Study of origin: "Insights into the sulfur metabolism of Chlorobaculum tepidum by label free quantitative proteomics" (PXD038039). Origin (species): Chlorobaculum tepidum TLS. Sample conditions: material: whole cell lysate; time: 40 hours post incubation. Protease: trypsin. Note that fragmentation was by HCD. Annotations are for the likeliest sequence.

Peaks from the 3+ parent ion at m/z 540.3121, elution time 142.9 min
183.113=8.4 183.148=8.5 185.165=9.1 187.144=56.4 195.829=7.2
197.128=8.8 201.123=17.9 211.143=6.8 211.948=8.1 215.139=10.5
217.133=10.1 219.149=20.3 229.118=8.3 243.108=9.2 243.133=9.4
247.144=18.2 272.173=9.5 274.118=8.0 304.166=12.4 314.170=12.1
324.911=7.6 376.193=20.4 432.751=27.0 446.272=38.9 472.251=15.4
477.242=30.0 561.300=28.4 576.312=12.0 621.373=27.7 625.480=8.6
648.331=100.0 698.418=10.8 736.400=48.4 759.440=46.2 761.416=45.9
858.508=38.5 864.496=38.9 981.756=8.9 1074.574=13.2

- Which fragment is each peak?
  446.272 [y4], 561.300 [y5], 648.331 [y6], 761.416 [y7], 1074.574 [y10], 247.144 [b2], 304.166 [b3], 759.440 [b7], 858.508 [b8], 219.149 [a2], 183.113 [IS-H2O internal], 201.123 [IS internal], 314.170 [DVV internal]

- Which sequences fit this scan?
  VFGIKDVVISDSALR
How sure: 0.99

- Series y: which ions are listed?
  y4, y5, y6, y7 and y10.

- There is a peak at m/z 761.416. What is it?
  m/z 761.416 corresponds to y7, i.e. the last 7 residues (ISDSALR), charge 1+.

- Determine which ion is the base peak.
  You are looking at y6 at m/z 648.331, which corresponds to the last 6 residues (SDSALR), charge 1+.

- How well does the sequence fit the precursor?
  Taking 540.3103 as the calculated m/z, the error equals +3.4 ppm.